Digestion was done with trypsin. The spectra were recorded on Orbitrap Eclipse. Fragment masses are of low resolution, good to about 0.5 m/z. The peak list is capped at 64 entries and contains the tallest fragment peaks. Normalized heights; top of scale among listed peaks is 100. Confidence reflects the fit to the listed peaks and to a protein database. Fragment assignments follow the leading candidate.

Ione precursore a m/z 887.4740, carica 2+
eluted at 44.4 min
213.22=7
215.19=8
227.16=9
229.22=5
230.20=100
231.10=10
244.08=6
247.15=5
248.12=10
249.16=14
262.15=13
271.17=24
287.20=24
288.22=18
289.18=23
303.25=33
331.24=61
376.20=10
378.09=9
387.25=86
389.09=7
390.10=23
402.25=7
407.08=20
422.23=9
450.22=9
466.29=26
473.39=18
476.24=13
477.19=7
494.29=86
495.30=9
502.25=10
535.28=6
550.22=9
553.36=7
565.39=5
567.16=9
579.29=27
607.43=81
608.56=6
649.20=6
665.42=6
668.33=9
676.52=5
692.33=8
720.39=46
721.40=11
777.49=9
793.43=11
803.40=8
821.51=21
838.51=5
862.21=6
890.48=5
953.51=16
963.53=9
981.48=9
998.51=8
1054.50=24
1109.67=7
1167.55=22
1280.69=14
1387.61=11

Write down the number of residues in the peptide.
A total of 12 residues.

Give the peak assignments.
mz,ion
288.22,y2 +LR
387.25,y3 +V
502.25,y4 +D
665.42,y5 +Y
793.43,y6 +Q
953.51,y7 +C(cam)
1054.50,y8 +T
1167.55,y9 +I
1280.69,y10 +I
331.24,b1 +(tmt)-T
494.29,b2 +Y
607.43,b3 +I
720.39,b4 +I
821.51,b5 +T
981.48,b6 +C(cam)
1109.67,b7 +Q
1387.61,b9 +YD
271.17,y2-NH3
476.24,b2-H2O
803.40,b5-H2O
963.53,b6-H2O
303.25,a1
466.29,a2
579.29,a3
495.30,b2 isotope
608.56,b3 isotope
721.40,b4 isotope

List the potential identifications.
{"(tmt)-TYIITC(cam)QYDVLR": 0.99}